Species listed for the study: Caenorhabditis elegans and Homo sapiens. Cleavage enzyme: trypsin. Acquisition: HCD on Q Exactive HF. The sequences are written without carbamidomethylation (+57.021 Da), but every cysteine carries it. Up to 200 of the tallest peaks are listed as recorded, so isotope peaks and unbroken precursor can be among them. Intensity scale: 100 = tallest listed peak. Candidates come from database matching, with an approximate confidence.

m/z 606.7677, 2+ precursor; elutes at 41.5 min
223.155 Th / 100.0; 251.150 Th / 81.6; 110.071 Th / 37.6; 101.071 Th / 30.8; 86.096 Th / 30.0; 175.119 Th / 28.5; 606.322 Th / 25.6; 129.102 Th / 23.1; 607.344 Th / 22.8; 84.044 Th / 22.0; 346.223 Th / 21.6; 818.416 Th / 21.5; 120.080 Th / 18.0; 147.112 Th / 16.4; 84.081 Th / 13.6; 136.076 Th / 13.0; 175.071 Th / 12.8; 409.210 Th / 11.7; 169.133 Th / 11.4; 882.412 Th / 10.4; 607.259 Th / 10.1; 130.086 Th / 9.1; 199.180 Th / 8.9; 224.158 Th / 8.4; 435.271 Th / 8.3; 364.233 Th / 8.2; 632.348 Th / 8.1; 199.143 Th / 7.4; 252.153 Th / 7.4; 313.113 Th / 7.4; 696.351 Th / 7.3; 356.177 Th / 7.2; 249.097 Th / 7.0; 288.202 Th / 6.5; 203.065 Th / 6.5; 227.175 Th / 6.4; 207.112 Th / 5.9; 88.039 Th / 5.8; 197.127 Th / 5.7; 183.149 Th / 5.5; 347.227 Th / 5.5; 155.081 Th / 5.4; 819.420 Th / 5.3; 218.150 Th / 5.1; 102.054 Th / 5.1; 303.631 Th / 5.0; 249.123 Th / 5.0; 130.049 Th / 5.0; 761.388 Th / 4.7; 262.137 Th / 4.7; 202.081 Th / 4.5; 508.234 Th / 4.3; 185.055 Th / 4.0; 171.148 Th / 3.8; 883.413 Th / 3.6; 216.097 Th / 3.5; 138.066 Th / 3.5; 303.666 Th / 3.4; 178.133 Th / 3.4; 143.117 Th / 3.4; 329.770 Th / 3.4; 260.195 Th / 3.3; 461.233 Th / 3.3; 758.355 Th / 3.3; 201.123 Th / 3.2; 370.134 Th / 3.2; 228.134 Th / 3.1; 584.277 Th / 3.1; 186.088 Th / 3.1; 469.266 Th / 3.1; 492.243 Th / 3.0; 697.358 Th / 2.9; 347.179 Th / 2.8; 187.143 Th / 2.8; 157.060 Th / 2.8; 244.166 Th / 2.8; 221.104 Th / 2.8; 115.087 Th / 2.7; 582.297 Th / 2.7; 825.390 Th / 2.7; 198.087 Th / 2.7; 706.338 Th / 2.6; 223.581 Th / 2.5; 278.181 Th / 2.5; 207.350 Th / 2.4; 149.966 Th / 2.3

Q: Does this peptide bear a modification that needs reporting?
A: Yes, this peptide has oxidation on M7.

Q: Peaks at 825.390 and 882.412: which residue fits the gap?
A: They sit 57.022 apart, and that matches glycine (G) (residue mass 57.021).

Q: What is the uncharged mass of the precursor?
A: 1211.521 Da, the result of (m/z minus 1.00728) times 2.

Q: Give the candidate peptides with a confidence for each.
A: DSQGENM(+15.99)FLR
ID confidence: very strong

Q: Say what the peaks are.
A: 101.071 (imm Q), 86.096 (imm L/I), 175.119 (y1), 84.044 (imm E-H2O), 818.416 (y7-CH4SO), 120.080 (imm F), 175.071 (a2), 882.412 (y7), 435.271 (y3), 632.348 (y5-CH4SO), 313.113 (b3-H2O), 696.351 (y5), 288.202 (y2), 203.065 (b2), 88.039 (a1), 819.420 (y7-CH4SO isotope), 102.054 (imm E), 761.388 (y6-CH4SO), 185.055 (b2-H2O), 883.413 (y7 isotope), 370.134 (b4-H2O), 697.358 (y5 isotope), 825.390 (y6)